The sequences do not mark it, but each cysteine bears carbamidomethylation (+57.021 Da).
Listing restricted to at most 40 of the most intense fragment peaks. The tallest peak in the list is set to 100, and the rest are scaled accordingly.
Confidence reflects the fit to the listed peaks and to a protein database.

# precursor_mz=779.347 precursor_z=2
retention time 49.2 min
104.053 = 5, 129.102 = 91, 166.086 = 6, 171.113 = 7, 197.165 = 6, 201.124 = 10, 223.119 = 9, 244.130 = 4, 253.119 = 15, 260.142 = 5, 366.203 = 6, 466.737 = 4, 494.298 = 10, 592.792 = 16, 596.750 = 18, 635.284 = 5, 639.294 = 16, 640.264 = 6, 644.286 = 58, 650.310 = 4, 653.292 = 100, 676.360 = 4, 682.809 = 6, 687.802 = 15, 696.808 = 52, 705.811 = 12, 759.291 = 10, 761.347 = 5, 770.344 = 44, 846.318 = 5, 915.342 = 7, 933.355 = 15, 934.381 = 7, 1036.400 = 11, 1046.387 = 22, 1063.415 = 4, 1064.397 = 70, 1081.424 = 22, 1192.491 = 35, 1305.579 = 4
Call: EEDNRDSSMKLSF (almost certain, 99%)
PTMs: none; Intensity explained: 72%; Bond coverage: 9 of 12; Source protein: Chromogranin-A (CHGA, P10645); Order not shown by the fragments: N4-D6
Assigned peaks: immonium M (104.053), y1 (166.086), int LS (201.124), y2 (253.119), int MK (260.142), y3 (366.203), y4 (494.298), y10^2 (592.792), b10^2 (596.750), b11-H2O^2 (644.286), y11^2 (650.310), b11^2 (653.292), b12-H2O^2 (687.802), b12^2 (696.808), b6 (759.291), p-H2O^2 (770.344), b7 (846.318), b8-H2O (915.342), b8 (933.355), a9 (1036.400), b9-H2O (1046.387), b9 (1064.397), b10 (1192.491), b11 (1305.579)

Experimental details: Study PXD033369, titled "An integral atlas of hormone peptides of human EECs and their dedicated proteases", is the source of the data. The sample material stems from Homo sapiens. The peptides were analyzed without enzymatic digestion. Spectrometer: Orbitrap Exploris 480.